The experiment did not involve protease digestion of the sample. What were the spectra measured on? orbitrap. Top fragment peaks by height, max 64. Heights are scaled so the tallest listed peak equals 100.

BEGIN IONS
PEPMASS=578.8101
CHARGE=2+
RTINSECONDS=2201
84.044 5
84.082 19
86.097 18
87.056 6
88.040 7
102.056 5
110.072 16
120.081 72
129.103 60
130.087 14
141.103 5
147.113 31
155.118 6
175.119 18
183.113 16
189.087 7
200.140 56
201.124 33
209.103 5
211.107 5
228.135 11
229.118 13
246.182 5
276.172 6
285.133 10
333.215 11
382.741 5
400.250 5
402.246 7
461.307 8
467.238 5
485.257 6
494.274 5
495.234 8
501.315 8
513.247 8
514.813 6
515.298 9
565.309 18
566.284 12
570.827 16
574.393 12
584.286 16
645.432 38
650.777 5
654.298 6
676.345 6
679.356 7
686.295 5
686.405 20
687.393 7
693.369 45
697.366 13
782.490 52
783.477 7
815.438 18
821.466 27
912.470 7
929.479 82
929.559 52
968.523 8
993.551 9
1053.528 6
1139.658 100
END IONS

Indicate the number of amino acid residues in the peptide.
It has 10 residues.

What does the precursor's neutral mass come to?
Using (m/z − 1.00728) × 2, the mass is 1155.606 Da.

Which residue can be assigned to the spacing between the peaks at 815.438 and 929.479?
That is a gap of 114.041, so it matches asparagine (N) (residue mass 114.043).

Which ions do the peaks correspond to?
929.479 (y(8)) | 200.140 (a(2)) | 86.097 (Imm-L/I) | 815.438 (y(7)) | 175.119 (y(1)) | 228.135 (b(2)) | 501.315 (y(4)) | 402.246 (y(3)) | 87.056 (a(1)) | 211.107 (b(2)-NH3) | 84.044 (Imm-E-H2O) | 102.056 (Imm-E)

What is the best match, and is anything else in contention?
NINEGQVQVR, probability 99%
Another precursor seems to contribute: EVFHAIKSVK (2+, m/z 579.34): 147.113 (y(1)) | 229.118 (b(2)) | 246.182 (y(2)) | 333.215 (y(3)) | 461.307 (y(4)) | 513.247 (b(4)) | 574.393 (y(5)) | 584.286 (b(5)) | 645.432 (y(6)) | 697.366 (b(6)) | 782.490 (y(7)) | 929.559 (y(8))